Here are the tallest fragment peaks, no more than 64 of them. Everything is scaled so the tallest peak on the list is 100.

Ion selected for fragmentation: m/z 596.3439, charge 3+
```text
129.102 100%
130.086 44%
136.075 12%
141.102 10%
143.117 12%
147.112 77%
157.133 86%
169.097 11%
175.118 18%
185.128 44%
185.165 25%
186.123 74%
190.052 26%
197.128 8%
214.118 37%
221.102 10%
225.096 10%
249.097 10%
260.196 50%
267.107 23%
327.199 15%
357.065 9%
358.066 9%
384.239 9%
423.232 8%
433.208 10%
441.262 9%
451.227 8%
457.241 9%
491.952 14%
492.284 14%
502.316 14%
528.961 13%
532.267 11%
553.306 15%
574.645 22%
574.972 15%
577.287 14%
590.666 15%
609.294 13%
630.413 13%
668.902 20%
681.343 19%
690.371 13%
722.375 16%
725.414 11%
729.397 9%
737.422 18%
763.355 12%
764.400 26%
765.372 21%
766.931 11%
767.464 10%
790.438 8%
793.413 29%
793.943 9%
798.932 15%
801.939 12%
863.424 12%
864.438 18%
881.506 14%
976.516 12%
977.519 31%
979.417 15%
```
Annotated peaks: y1-H2O (129.102); a2 (157.133); y1 (147.112); y2 (260.196); y1-NH3 (130.086); b2 (185.128); b8 (793.413); b14++ (764.400); y12++ (668.902); y13++ (737.422); b7 (722.375); precursor-NH3+++ (590.666); y4 (502.316); y13+++ isotope (492.284); y7 (881.506); y13+++ (491.952); b6 (609.294); y5 (630.413); y14++ (801.939); b4-H2O (433.208); y6 (767.464); y7++ (441.262); y6++ (384.239); a4 (423.232); b4 (451.227)
Putative peptide: ALEHSALAINHKLEIK (very strong)
Mods: none | Chemical formula: C80H135N23O23 | Mass error: -0.1 ppm | Share of listed intensity explained: 51% | Protein match: CTP synthase 1 (CTPS1, P17812) | Position in protein: 320-335 | Protein's organism: Homo sapiens | Neutral mass: 1786.010 Da

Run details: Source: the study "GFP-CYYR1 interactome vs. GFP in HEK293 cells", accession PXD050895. The sample derives from Homo sapiens. The study asks which proteins interact with the previously uncharacterised protein CYYR1. HEK293 cells were transfected with GFP-CYYR1 or GFP alone, and lysates were purified on GFP-Trap resin and compared by label-free quantitative proteomics, with five biological replicates per condition. GFP-Trap pull-down from transfected HEK293 lysates, on-bead trypsin/LysC digestion, C18 StageTip desalting; nanoLC (50 cm C18, 91 min gradient) on Q Exactive HF-X, data-dependent top-20 HCD, label-free quantification. Experimental condition: strain: HEK293; material: cell lysate; extract: GFP-Trap affinity pull-down. Protein digestion was performed with trypsin. Precursors were fragmented using HCD; instrument: Q Exactive HF-X.